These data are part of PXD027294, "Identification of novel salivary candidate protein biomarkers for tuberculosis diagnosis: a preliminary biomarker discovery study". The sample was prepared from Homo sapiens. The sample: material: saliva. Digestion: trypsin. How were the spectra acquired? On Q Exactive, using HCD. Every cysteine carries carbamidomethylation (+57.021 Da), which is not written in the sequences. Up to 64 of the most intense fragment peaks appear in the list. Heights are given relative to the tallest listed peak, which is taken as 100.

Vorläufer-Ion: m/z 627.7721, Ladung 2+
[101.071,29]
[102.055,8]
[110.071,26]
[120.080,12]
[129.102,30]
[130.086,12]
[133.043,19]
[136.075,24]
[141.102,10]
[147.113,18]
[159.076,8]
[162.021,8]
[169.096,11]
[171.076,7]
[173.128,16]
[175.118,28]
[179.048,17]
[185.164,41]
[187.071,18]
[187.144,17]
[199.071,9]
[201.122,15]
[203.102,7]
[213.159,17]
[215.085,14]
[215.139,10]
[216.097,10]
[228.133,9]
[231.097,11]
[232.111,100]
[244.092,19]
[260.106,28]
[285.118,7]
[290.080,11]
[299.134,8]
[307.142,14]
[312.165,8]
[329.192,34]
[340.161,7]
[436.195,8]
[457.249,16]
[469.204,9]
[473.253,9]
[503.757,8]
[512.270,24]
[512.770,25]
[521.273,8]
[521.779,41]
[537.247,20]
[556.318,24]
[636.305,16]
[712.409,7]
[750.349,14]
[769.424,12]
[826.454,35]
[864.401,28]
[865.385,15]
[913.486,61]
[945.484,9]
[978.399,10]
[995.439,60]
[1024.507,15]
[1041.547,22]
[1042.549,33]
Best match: CVMNNVTCTR [0.99]
Formula: C47H83N17O17S3
Taxon: Homo sapiens
Measured neutral mass: 1253.530 Da
Specificity: one end was not made by the enzyme
Residues whose order the peaks leave open: C1-V2, C8-T9
Identified fragments: 175.118 [y1], 436.195 [y3], 537.247 [y4], 636.305 [y5], 750.349 [y6], 864.401 [y7], 995.439 [y8], 260.106 [b2], 978.399 [y8-NH3], 133.043 [a1], 232.111 [a2]